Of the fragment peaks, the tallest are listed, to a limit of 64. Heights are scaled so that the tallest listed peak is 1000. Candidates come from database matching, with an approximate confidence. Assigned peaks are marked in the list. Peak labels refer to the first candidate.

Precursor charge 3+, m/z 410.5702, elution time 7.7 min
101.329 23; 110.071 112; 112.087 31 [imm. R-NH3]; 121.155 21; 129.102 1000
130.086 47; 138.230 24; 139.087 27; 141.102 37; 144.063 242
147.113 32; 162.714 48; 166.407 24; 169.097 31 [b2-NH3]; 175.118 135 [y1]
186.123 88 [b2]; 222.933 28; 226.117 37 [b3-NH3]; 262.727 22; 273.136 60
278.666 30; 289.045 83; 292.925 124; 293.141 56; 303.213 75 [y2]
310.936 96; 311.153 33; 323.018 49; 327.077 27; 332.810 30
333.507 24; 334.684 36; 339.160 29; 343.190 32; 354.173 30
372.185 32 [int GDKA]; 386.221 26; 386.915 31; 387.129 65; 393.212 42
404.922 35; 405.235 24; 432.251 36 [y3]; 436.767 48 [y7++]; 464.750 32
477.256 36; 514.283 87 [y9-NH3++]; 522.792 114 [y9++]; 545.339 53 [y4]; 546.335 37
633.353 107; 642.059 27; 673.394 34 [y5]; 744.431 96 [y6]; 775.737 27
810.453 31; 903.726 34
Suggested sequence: GKGDKAQIEKR
Estimated probability: 0.99
Molecular formula: C51H92N18O17; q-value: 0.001; Organism: Homo sapiens; Observed mass: 1228.689 Da; Order not shown by the fragments: G1-K2, G3-D4

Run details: The sample was taken from Homo sapiens. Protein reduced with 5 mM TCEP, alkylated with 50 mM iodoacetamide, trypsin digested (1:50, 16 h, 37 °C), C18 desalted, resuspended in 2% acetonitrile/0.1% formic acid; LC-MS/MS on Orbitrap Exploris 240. Conditions of this sample: treatment: untreated. Cleaved with trypsin. Which instrument and fragmentation? Orbitrap Exploris 240 and HCD.